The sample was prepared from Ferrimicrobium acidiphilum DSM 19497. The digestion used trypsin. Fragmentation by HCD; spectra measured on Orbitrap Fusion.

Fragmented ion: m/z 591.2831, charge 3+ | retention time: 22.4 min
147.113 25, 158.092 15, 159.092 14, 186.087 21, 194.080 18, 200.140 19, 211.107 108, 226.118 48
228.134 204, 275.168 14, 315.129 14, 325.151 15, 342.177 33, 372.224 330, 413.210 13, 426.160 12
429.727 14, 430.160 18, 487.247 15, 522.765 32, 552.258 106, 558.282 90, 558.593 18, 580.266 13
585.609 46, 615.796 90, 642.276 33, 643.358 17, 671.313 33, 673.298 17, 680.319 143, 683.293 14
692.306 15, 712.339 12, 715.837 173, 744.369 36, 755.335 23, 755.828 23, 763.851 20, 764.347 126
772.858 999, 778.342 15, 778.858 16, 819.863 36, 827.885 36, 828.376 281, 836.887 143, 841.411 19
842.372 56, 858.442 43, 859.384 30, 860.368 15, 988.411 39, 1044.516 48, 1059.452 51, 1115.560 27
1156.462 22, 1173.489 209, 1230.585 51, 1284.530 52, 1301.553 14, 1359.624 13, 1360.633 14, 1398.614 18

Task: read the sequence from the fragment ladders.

The neutral mass calculated from the precursor m/z 591.2831 and charge 3+ is 1770.827 Da.

y series, read from the C-terminus, starting from water plus a proton (19.018):
y1 147.113: +128.095 = K
y2 275.168: +128.055 = Q
y3 372.224: +97.056 = P
y4 487.247: +115.023 = D
y5 643.358: +156.111 = R
y7 858.442: +215.084 = tentatively N + T, or Q + S, order unknown
y8 1044.516: +186.074 = W
y9 1115.560: +71.044 = A
y10 1230.585: +115.025 = D
y11 1359.624: +129.039 = E
Difference between MH+ and the last y ion: 412.21 = an open gap

Reading the b ions from the N-terminus, with a proton (1.007) as the start:
b2 228.134: +227.127 = tentatively A + R, or L/I + N, or Q + V, order unknown
b3 342.177: +114.043 = N
b4 413.210: +71.033 = A

From these steps alone: [gap 227.127]NAEDAW[gap 215.084]RDPQK.

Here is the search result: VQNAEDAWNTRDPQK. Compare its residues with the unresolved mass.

227.127: VQ, 227.127 by calculation
215.084: NT, 215.091 by calculation
Its calculated mass is 1770.829 Da, and the precursor gives 1770.827.

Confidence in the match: confident
Fragment ions: {"147.11": "y1", "275.17": "y2", "372.22": "y3", "487.25": "y4", "643.36": "y5", "858.44": "y7", "429.73": "y7^2+", "1044.52": "y8", "522.77": "y8^2+", "1115.56": "y9", "558.28": "y9^2+", "1230.59": "y10", "615.80": "y10^2+", "1359.62": "y11", "680.32": "y11^2+", "715.84": "y12^2+", "772.86": "y13^2+", "836.89": "y14^2+", "228.13": "b2", "342.18": "b3", "413.21": "b4", "841.41": "y7-NH3", "671.31": "y11-H2O^2+", "763.85": "y13-H2O^2+", "764.35": "y13-NH3^2+", "827.89": "y14-H2O^2+", "828.38": "y14-NH3^2+", "211.11": "b2-NH3", "325.15": "b3-NH3", "692.31": "b12-NH3^2+", "200.14": "a2", "585.61": "parent-NH3^3+", "158.09": "internal NA-CO", "186.09": "internal NA", "226.12": "internal PQ", "315.13": "internal NAE", "430.16": "internal NAED", "159.09": "imm(W)", "1360.63": "y11 isotope"}